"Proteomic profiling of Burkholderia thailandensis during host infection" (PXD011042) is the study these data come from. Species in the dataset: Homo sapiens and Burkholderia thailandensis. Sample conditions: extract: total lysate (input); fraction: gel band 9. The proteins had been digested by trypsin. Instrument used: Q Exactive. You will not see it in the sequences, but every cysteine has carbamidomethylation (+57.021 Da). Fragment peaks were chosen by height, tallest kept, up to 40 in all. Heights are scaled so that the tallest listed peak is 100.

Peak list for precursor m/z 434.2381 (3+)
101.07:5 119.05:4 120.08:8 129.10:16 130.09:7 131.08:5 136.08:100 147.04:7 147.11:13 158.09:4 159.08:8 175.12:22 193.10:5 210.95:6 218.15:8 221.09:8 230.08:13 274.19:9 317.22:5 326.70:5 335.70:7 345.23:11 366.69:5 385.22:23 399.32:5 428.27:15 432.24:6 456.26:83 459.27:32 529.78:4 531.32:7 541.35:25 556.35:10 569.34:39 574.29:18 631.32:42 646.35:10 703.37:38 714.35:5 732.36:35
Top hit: RVEAITGDNAVR - confident
Chemical formula: C53H93N19O19
Matched intensity: 57%
Bond coverage: 9 of 11
Observed mass: 1299.692 Da
Residues the ladder does not order: R1-E3
Annotation: 175.12 y1 | 274.19 y2 | 345.23 y3 | 459.27 y4 | 574.29 y5 | 631.32 y6 | 732.36 y7 | 366.69 y7(2+) | 385.22 b3 | 456.26 b4 | 569.34 b5 | 335.70 b6(2+) | 158.09 y1-NH3 | 714.35 y7-H2O | 120.08 b2-NH3(2+) | 326.70 b6-H2O(2+) | 541.35 a5 | 131.08 int(TG-CO) | 159.08 int(TG)